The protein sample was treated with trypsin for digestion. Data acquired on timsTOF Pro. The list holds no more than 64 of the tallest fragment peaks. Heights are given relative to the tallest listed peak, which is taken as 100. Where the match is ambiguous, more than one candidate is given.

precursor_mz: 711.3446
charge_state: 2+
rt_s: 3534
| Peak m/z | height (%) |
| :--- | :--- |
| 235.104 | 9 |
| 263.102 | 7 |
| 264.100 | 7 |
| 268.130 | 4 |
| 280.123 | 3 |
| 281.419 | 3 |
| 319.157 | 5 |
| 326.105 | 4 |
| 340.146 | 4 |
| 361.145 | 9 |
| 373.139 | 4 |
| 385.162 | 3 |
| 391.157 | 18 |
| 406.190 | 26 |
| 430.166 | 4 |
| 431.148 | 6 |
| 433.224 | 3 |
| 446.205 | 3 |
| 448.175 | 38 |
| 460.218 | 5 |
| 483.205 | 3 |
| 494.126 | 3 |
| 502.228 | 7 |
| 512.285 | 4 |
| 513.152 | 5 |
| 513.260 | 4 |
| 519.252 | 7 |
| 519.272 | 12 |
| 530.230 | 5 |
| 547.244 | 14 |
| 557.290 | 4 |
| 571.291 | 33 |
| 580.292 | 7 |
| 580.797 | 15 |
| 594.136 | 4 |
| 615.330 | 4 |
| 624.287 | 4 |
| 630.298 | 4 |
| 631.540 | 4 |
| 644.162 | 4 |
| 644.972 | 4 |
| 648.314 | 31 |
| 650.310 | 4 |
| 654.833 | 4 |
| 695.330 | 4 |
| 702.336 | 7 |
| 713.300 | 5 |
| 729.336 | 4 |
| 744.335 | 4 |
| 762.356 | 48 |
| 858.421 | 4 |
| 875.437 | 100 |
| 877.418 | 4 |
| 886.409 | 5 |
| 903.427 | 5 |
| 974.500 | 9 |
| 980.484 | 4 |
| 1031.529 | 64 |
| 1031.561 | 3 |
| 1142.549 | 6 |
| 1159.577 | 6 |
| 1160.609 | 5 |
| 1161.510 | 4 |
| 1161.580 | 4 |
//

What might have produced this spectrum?
1. DFQGVLNELSGDK (very high, 99%)

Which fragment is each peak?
{"319.157": "y3+", "406.190": "y4+", "519.272": "y5+", "648.314": "y6+", "762.356": "y7+", "875.437": "y8+", "974.500": "y9+", "1031.529": "y10+", "1159.577": "y11+", "580.292": "y11++", "263.102": "b2+", "391.157": "b3+", "448.175": "b4+", "547.244": "b5+", "903.427": "b8+", "630.298": "y6-H2O+", "744.335": "y7-H2O+", "858.421": "y8-NH3+", "571.291": "y11-H2O++", "430.166": "b4-H2O+", "431.148": "b4-NH3+", "1142.549": "b11-H2O+", "235.104": "a2+", "519.252": "a5+", "702.336": "precursor-H2O++"}

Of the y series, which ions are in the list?
y3, y4, y5, y6, y7, y8, y9, y10 and y11.

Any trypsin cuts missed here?
Missed sites: 0.

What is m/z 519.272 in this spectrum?
m/z 519.272 represents y5+, namely the last 5 residues (LSGDK), charge 1+.